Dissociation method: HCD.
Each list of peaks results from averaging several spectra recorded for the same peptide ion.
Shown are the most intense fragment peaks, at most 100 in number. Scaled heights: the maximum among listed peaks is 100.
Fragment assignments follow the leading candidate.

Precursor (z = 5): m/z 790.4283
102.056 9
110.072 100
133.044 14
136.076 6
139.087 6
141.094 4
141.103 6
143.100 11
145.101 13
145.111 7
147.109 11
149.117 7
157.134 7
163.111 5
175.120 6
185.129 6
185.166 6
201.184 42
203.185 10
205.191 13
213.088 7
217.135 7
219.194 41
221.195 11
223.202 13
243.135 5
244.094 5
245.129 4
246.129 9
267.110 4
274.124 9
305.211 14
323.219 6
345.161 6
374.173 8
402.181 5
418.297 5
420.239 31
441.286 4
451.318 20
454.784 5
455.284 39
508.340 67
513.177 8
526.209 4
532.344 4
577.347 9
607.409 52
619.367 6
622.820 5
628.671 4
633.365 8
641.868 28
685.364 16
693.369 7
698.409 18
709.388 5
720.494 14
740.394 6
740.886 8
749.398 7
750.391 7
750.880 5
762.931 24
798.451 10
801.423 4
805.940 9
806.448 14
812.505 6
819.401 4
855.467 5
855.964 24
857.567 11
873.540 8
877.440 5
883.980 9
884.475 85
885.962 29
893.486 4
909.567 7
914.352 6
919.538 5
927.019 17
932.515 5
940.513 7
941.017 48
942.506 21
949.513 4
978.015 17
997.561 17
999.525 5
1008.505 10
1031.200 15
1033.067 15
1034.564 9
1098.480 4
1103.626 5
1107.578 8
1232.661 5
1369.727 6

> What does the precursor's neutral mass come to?
(m/z − 1.00728) × 5 = 3947.105 Da.

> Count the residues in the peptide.
The peptide has 27 residues.

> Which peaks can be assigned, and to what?
102.056: imm E
110.072: imm H
133.044: imm C(cam)
157.134: int LA-CO
185.129: int LA
217.135: int PF-CO
243.135: int EL
244.094: int ADG
245.129: int PF
246.129: int IC(+57.02)-CO
267.110: int HE
274.124: int IC(+57.02)
305.211: intact tag
345.161: int AIC(+57.02)
374.173: int PFE
402.181: int C(+57.02)IQ
420.239: b1
451.318: y1
455.284: b3^2+
508.340: y2
513.177: int HEMD
526.209: int QHEM
577.347: b5^2+
607.409: y3
628.671: y13^3+
633.365: b6-NH3^2+
641.868: b6^2+
685.364: y9^2+
698.409: b7^2+
720.494: y4
740.394: y10-H2O^2+
740.886: y10-NH3^2+
749.398: y10^2+
762.931: b8^2+
798.451: b9^2+
805.940: y11^2+
806.448: y11^2+ isotope
855.964: b10^2+
857.567: y5
877.440: y12-NH3^2+
884.475: b11^2+
885.962: y12^2+
909.567: b3
941.017: b12^2+
942.506: y13^2+
978.015: y14^2+
997.561: b13^2+
1031.200: b22^3+
1033.067: b14^2+
1034.564: y15^2+
1103.626: y7
1232.661: y8
1369.727: y9

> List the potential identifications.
{"(+304.21)-DGK(+304.21)PFELEADGLLAIC(+57.02)IQHEMDHLVGK(+304.21)": "very high"}